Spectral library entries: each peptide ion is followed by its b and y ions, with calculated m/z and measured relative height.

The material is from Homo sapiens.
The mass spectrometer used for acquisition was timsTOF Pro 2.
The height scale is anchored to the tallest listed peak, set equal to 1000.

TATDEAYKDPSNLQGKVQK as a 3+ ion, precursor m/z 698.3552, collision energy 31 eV
1098.627, 340 = y_10+;
995.432, 94 = b_9+;
914.542, 481 = y_8+;
910.463, 1000 = y_16++;
909.947, 736 = b_17++;
788.428, 896 = y_14++;
752.310, 226 = b_7+;
687.415, 330 = y_6+;
607.330, 472 = y_11++;
559.356, 321 = y_5+;
549.817, 877 = y_10++;
518.209, 773 = b_5+;
498.219, 104 = b_9++

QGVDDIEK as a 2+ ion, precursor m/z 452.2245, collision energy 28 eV
775.383, 299 = y_7+;
757.336, 150 = b_7+;
718.362, 245 = y_6+;
619.293, 1000 = y_5+;
515.210, 92 = b_5+;
504.266, 140 = y_4+;
389.239, 239 = y_3+;
276.155, 210 = y_2+

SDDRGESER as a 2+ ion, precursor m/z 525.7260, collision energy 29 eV
876.333, 184 = b_8+;
747.290, 320 = b_7+;
660.258, 536 = b_6+;
520.236, 304 = y_4+;
391.194, 1000 = y_3+;
304.162, 624 = y_2+

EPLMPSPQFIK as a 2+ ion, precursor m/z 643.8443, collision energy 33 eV
1140.576, 41 = b_10+;
1060.586, 53 = y_9+;
1027.492, 79 = b_9+;
947.502, 114 = y_8+;
880.423, 53 = b_8+;
816.461, 1000 = y_7+;
719.409, 74 = y_6+;
632.377, 77 = y_5+;
535.324, 25 = y_4+;
471.227, 74 = b_4+;
407.265, 52 = y_3+;
340.187, 90 = b_3+;
260.197, 44 = y_2+;
227.103, 80 = b_2+

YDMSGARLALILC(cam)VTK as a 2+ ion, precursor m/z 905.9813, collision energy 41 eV
1314.793, 345 = y_12+;
1257.771, 216 = y_11+;
1186.734, 681 = y_10+;
733.428, 241 = y_6+;
625.229, 1000 = b_6+;
554.192, 414 = b_5+;
497.170, 535 = b_4+;
410.138, 785 = b_3+;
279.098, 828 = b_2+

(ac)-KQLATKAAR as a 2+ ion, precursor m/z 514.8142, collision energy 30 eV
858.516, 225 = y_8+;
854.509, 475 = b_8+;
783.472, 373 = b_7+;
730.457, 915 = y_7+;
712.435, 233 = b_6+;
617.373, 373 = y_6+;
584.340, 237 = b_5+;
546.336, 220 = y_5+;
483.293, 216 = b_4+;
445.288, 195 = y_4+;
412.255, 331 = b_3+;
317.193, 1000 = y_3+;
299.171, 220 = b_2+;
246.156, 542 = y_2+

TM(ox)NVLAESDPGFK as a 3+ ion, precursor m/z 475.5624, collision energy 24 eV
977.424, 635 = b_9+;
779.357, 469 = y_7+;
588.798, 844 = y_11++;
462.202, 771 = b_4+;
448.255, 1000 = y_4+;
351.203, 594 = y_3+;
294.181, 833 = y_2+

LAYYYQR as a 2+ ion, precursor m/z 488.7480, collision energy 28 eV
863.405, 508 = y_6+;
802.377, 101 = b_6+;
792.367, 1000 = y_5+;
629.304, 655 = y_4+;
511.255, 69 = b_4+;
466.241, 663 = y_3+;
348.192, 70 = b_3+;
303.178, 99 = y_2+

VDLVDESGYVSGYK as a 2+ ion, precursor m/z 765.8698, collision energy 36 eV
1431.664, 78 = y_13+;
1384.627, 69 = b_13+;
1316.637, 55 = y_12+;
1221.563, 13 = b_12+;
1203.553, 317 = y_11+;
1164.542, 103 = b_11+;
1104.484, 1000 = y_10+;
1077.510, 79 = b_10+;
989.457, 388 = y_9+;
978.441, 32 = b_9+;
860.415, 491 = y_8+;
815.378, 44 = b_8+;
773.383, 378 = y_7+;
758.357, 61 = b_7+;
716.361, 114 = y_6+;
671.325, 106 = b_6+;
553.298, 59 = y_5+;
542.282, 317 = b_5+;
454.230, 316 = y_4+;
427.255, 322 = b_4+;
367.198, 114 = y_3+;
328.187, 620 = b_3+;
310.176, 107 = y_2+;
215.103, 194 = b_2+

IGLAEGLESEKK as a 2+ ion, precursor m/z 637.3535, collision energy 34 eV
1160.616, 57 = y_11+;
1103.594, 307 = y_10+;
990.510, 239 = y_9+;
919.473, 818 = y_8+;
790.430, 1000 = y_7+;
783.425, 170 = b_8+;
733.409, 318 = y_6+;
620.325, 562 = y_5+;
541.298, 125 = b_6+;
491.282, 420 = y_4+;
484.277, 341 = b_5+;
404.250, 210 = y_3+;
355.234, 335 = b_4+;
284.197, 369 = b_3+

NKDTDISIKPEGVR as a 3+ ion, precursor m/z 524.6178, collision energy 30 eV
1329.701, 54 = y_12+;
1113.626, 16 = y_10+;
998.599, 97 = y_9+;
887.447, 64 = b_8+;
885.515, 85 = y_8+;
798.483, 120 = y_7+;
774.363, 95 = b_7+;
729.402, 85 = y_13++;
687.331, 95 = b_6+;
685.399, 169 = y_6+;
665.354, 234 = y_12++;
607.841, 138 = y_11++;
574.247, 92 = b_5+;
557.317, 110 = y_10++;
557.304, 1000 = y_5+;
508.275, 70 = b_9++;
499.803, 103 = y_9++;
460.251, 125 = y_4+;
444.227, 121 = b_8++;
443.261, 123 = y_8++;
399.745, 154 = y_7++;
358.172, 70 = b_3+;
331.209, 84 = y_3+;
279.156, 110 = y_5++;
243.145, 79 = b_2+

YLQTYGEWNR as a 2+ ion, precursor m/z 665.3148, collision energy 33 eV
1155.510, 66 = b_9+;
1053.475, 524 = y_8+;
925.416, 1000 = y_7+;
824.369, 337 = y_6+;
726.346, 205 = b_6+;
661.305, 295 = y_5+;
604.284, 126 = y_4+;
475.241, 72 = y_3+;
405.213, 385 = b_3+;
289.162, 355 = y_2+

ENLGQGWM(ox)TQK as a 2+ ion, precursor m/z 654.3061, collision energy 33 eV
1064.519, 424 = y_9+;
951.435, 508 = y_8+;
932.393, 186 = b_8+;
894.414, 220 = y_7+;
766.355, 687 = y_6+;
709.334, 381 = y_5+;
376.219, 491 = y_3+;
357.177, 415 = b_3+;
244.093, 1000 = b_2+

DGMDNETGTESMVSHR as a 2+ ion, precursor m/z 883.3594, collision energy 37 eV
1347.596, 489 = y_12+;
1104.510, 239 = y_10+;
1003.463, 750 = y_9+;
716.351, 457 = y_6+;
662.209, 402 = b_6+;
629.319, 1000 = y_5+;
399.210, 446 = y_3+